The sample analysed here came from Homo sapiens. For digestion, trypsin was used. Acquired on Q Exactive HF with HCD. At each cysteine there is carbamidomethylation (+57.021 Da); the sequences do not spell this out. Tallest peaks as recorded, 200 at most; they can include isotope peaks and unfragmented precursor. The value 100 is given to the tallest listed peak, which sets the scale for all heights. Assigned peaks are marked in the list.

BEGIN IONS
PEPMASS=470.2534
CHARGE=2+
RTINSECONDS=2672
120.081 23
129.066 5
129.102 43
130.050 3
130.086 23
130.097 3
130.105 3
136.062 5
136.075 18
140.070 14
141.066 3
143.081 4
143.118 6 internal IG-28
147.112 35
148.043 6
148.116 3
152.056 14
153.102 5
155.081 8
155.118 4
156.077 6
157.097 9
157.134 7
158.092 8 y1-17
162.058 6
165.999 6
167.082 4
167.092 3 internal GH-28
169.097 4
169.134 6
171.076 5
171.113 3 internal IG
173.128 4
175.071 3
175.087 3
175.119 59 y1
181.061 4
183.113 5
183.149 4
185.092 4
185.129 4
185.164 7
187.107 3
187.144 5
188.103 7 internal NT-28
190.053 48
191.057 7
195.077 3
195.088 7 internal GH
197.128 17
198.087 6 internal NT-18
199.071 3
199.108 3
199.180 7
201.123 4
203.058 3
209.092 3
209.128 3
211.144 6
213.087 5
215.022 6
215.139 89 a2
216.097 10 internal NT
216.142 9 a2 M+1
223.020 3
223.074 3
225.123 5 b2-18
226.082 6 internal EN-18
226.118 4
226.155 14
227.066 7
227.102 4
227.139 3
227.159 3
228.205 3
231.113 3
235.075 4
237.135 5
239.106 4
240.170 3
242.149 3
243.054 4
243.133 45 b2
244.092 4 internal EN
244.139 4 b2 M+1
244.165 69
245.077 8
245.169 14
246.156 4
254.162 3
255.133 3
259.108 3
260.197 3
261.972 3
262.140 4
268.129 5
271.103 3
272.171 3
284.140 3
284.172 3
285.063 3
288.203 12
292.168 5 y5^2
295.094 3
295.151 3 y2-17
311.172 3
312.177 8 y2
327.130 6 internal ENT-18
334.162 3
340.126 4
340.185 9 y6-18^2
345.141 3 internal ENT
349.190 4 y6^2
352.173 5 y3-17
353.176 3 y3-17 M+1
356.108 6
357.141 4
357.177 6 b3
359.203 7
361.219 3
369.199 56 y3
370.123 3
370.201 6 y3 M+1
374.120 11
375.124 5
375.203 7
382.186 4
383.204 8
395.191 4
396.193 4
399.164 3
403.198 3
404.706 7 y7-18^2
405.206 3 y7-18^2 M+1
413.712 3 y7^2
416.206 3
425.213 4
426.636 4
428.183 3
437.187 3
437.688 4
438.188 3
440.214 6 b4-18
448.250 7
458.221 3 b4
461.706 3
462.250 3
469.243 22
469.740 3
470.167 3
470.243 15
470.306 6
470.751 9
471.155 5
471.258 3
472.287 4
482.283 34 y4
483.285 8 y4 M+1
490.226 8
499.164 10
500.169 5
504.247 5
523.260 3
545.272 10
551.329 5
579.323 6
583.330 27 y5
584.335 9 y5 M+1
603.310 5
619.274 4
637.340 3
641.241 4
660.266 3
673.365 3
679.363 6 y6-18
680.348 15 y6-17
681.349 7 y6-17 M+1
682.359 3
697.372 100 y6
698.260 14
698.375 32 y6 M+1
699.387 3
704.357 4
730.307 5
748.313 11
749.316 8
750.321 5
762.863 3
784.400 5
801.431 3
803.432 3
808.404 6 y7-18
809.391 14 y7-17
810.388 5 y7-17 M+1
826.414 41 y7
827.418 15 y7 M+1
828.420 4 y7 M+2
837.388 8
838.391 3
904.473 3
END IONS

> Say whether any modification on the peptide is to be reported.
No modifications to list.

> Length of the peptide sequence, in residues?
Number of residues: 8.

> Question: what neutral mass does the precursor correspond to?
Taking the proton mass 1.00728 off the m/z and then multiplying by 2 gives 938.492 Da.

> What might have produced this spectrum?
{"LENTIGHR": "99%"}

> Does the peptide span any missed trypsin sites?
None were missed.

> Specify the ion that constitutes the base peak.
m/z: 697.372 | Ion: y6 | Description: the last 6 residues (NTIGHR), charge 1+